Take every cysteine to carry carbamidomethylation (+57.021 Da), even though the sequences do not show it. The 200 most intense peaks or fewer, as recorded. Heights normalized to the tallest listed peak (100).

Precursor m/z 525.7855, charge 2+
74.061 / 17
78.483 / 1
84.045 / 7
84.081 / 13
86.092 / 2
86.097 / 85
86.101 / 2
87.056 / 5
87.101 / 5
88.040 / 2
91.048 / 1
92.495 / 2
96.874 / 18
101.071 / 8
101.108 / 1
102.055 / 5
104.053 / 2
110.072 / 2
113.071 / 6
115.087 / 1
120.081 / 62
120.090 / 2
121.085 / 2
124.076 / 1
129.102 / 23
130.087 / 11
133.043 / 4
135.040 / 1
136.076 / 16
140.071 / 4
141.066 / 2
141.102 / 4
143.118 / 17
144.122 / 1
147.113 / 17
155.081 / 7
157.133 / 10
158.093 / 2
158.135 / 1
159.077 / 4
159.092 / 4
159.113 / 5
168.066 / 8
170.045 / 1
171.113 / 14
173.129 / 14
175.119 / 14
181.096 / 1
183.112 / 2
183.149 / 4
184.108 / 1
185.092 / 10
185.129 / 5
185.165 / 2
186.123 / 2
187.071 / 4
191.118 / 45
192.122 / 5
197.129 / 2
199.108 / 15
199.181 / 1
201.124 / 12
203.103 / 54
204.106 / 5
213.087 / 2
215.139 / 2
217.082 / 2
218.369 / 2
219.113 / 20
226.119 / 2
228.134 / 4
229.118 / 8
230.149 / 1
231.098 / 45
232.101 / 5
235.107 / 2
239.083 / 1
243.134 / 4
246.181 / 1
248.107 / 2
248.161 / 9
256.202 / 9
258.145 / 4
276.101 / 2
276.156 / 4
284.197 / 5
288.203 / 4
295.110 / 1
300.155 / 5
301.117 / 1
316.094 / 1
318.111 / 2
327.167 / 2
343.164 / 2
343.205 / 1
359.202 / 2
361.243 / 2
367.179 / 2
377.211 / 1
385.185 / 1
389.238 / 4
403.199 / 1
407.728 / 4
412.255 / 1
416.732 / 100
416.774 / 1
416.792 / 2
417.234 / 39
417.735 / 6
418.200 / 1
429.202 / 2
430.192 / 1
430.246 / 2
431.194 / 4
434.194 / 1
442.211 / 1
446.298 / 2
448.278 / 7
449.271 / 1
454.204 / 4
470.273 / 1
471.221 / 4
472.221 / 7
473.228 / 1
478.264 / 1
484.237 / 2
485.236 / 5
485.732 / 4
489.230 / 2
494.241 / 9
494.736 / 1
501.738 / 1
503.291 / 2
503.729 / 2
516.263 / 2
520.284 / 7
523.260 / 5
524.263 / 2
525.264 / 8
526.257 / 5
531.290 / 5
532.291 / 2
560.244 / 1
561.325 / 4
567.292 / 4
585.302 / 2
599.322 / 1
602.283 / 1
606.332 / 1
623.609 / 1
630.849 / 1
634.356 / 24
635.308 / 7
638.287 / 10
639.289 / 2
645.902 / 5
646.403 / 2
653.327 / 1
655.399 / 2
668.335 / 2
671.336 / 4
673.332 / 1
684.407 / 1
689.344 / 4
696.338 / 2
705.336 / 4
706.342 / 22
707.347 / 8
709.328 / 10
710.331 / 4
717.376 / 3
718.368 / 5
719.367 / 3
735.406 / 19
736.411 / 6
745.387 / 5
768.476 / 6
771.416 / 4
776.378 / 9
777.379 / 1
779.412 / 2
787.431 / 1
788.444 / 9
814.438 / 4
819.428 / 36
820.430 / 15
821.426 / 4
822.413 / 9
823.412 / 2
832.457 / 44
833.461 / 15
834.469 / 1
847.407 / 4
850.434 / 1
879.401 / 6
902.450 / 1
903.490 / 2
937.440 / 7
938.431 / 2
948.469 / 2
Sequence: FAPTWSITK
Confidence in the match: 99%
Mods: none; Theoretical neutral mass: 1049.5546 Da; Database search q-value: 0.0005; Order taken from the database: none
Peak assignments: 416.732 [y7++]; 86.097 [L/I immonium]; 120.081 [F immonium]; 191.118 [a2]; 832.457 [y7]; 417.234 [y7++ iso1]; 634.356 [y5]; 129.102 [y1-H2O]; 219.113 [b2]; 735.406 [y6]; 147.113 [y1]; 74.061 [T immonium]; 833.461 [y7 iso1]; 199.108 [int PT]; 173.129 [int SI-CO]; 171.113 [int PT-CO]; 84.081 [K-NH3 immonium]; 201.124 [int SI]; 130.087 [y1-NH3]; 248.161 [y2]; 472.221 [int PTWS]; 448.278 [y4]; 736.411 [y6 iso1]; 417.735 [y7++ iso2]; 87.101 [L/I immonium iso1]; 192.122 [a2 iso1]; 407.728 [y7-H2O++]; 159.092 [W immonium]; 903.490 [y8]; 121.085 [F immonium iso1]; 183.112 [int SI-H2O]; 361.243 [y3]; 585.302 [int PTWSI]; 215.139 [int IT]; 367.179 [int PTW-H2O]; 197.129 [int IT-H2O]; 359.202 [y6-H2O++]; 230.149 [y2-H2O]; 834.469 [y7 iso2]; 473.228 [int PTWS iso1]; 385.185 [int PTW]; 101.108 [K immonium]; 181.096 [int PT-H2O]
Probably mixed in: TELADMLEK/2 at m/z 525.26, with 231.098 [b2]; 276.156 [y2]; 389.238 [y3]; 520.284 [y4]; 635.308 [y5]; 706.342 [y6]; 819.428 [y7]; 948.469 [y8]

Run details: Conditions of this sample: organism: Synechococcus; treatment: cyanophage infection. enzyme=trypsin. Spectra from Q Exactive, fragmentation method HCD.